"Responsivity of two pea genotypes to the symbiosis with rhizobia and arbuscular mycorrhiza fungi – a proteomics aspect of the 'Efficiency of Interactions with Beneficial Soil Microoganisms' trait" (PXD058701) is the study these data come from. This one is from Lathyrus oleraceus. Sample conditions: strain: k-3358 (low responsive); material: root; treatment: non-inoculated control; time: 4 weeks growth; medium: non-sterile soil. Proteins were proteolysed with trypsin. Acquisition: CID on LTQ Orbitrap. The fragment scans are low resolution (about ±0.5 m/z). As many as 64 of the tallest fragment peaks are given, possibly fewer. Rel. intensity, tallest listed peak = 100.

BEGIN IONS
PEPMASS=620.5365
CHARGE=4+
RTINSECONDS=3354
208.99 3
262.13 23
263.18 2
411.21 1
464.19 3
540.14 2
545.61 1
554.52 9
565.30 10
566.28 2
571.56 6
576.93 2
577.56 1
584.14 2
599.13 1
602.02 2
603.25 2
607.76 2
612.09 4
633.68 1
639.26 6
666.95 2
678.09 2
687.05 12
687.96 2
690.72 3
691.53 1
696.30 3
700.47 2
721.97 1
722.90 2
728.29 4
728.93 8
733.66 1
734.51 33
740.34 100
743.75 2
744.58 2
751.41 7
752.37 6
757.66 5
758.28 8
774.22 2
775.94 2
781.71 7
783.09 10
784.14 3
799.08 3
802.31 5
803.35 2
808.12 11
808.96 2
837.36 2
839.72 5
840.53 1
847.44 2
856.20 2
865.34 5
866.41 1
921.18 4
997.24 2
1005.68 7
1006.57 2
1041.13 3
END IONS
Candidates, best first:
1. HASDEVYLGERDNKNWTSDSR - 99%
Chemical formula: C103H155N33O39; Monoisotopic mass: 2478.1160 Da; Mass error: +0.4 ppm; Matched intensity: 56%; Bonds covered: 10 of 20; Stretches of unproven order: H1-A2, S3-V6, G9-D12, N13-K14, S18-D19, S20-R21
Peaks accounted for: 208.99 -> b2; 262.13 -> y2; 464.19 -> y4; 554.52 -> y9^2 or y14-NH3^3; 565.30 -> y5; 566.28 -> y5 M+1; 639.26 -> b6; 687.05 -> b12^2; 740.34 -> b19^3; 751.41 -> y6; 783.09 -> y13^2; 802.31 -> b7; 803.35 -> b7 M+1; 808.12 -> b14^2; 865.34 -> y7; 866.41 -> y7 M+1